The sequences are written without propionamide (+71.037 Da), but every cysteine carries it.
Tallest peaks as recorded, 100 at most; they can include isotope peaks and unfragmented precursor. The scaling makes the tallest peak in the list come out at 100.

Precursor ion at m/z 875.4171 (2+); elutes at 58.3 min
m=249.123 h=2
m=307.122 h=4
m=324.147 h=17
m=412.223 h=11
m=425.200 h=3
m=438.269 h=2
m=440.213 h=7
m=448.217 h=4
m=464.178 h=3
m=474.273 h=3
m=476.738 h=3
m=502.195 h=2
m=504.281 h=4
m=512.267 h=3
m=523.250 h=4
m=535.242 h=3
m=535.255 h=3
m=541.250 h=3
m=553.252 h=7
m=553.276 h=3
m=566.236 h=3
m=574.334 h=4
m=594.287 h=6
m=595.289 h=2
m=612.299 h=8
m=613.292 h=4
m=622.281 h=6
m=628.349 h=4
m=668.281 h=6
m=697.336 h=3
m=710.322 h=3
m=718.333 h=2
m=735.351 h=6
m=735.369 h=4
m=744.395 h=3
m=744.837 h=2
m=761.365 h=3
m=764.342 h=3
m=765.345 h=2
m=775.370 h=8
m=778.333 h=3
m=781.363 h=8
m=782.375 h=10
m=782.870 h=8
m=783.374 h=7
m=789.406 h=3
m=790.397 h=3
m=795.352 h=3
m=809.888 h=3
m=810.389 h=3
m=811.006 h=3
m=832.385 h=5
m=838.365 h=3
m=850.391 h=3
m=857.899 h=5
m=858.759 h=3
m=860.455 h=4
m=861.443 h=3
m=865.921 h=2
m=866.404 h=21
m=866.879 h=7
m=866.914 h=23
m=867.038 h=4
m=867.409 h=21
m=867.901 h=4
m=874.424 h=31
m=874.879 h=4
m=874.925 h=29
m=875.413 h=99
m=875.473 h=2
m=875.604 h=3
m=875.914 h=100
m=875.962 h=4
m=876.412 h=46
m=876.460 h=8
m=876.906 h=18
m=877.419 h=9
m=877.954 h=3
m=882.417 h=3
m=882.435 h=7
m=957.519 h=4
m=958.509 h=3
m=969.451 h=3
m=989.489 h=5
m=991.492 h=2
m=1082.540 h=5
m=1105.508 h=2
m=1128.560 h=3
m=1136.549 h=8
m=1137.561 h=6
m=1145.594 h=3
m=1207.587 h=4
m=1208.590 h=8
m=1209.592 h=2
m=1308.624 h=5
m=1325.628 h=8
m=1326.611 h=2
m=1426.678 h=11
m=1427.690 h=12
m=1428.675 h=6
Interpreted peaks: 448.22 y4, 535.24 y5 +S, 622.28 y6 +S, 735.37 y7 +L, 882.44 y8 +F, 969.45 y9 +S, 1082.54 y10 +L, 1325.63 y12 +QD, 1426.68 y13 +T, 782.38 y14^2 +H, 324.15 b2 +WH, 425.20 b3 +T, 553.25 b4 +Q, 668.28 b5 +D, 781.36 b6 +L, 1128.56 b9 +SFL, 718.33 y7-NH3, 1308.62 y12-NH3, 764.34 b6-NH3, 850.39 b7-H2O, 866.40 prec-H2O^2, 875.41 prec^2, 765.35 b6-NH3 isotope, 782.87 y14^2 isotope, 783.37 y14^2 2nd isotope, 875.91 prec^2 isotope, 876.41 prec^2 2nd isotope, 1427.69 y13 isotope
What it could be:
1) WHTQDLSFLSSSADR | 0.99
Molecular formula: C76H112N22O26
Bond coverage: 11 of 14
Protein match: WD repeat-containing protein 47 (WDR47, O94967)
Position in protein: 896-910
Organism: Homo sapiens
Order taken from the database: S12-R15
Looks chimeric with: GPDGLTAFEATDNQAIK, charge 2, m/z 874.43; its peaks: 440.21 b5, 612.30 b7, 860.46 y8, 989.49 y9

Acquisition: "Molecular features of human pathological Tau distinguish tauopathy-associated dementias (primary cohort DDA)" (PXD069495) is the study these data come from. The origin of the sample is Homo sapiens. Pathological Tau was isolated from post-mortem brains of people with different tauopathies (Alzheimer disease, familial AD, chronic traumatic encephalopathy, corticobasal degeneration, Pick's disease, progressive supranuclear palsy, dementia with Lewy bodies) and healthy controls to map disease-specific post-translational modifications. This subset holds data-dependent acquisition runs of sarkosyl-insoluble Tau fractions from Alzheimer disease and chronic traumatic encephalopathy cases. Experimental condition: material: cerebral cortex; clinical group: chronic traumatic encephalopathy; extract: sarkosyl-insoluble fraction. Protein cleavage by trypsin. Instrument used: timsTOF Pro.